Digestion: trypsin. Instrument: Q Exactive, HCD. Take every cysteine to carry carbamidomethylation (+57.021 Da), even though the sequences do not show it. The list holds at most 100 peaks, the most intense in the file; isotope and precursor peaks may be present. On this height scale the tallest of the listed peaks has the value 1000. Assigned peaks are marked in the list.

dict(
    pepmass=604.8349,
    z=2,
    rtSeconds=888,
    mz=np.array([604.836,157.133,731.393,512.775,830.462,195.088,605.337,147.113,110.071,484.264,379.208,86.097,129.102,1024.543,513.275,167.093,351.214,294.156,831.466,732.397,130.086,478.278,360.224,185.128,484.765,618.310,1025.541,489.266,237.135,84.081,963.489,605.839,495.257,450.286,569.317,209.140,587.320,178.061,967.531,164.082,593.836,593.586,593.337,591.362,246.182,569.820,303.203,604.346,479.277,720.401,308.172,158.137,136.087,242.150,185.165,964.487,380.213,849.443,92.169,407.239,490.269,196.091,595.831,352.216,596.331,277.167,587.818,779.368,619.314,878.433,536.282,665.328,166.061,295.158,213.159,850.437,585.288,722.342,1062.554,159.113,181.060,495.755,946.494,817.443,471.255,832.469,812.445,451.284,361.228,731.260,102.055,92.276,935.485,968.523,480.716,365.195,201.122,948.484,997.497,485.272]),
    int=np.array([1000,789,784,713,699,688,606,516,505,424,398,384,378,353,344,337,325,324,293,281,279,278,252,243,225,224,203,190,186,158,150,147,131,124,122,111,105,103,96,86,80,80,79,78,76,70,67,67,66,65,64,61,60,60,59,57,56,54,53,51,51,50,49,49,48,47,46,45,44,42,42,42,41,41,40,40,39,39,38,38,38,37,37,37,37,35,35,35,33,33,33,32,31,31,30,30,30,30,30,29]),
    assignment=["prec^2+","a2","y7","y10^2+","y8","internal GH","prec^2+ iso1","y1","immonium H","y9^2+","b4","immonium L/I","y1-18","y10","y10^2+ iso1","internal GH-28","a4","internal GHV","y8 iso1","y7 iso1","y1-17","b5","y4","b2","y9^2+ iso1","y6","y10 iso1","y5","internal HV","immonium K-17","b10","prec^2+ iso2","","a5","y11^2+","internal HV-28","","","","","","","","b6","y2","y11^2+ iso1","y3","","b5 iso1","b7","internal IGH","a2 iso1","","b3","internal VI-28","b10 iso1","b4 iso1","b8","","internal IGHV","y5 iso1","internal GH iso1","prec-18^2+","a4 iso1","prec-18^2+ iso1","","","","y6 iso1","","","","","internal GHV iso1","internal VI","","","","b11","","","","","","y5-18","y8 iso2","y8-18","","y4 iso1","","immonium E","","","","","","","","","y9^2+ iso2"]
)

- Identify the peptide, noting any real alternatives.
  AIGHVIEEGGVK, probability 0.99

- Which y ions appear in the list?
  y1, y2, y3, y4, y5, y6, y7, y8, y9, y10 and y11.

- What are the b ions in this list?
  b2, b3, b4, b5, b6, b7, b8, b10 and b11.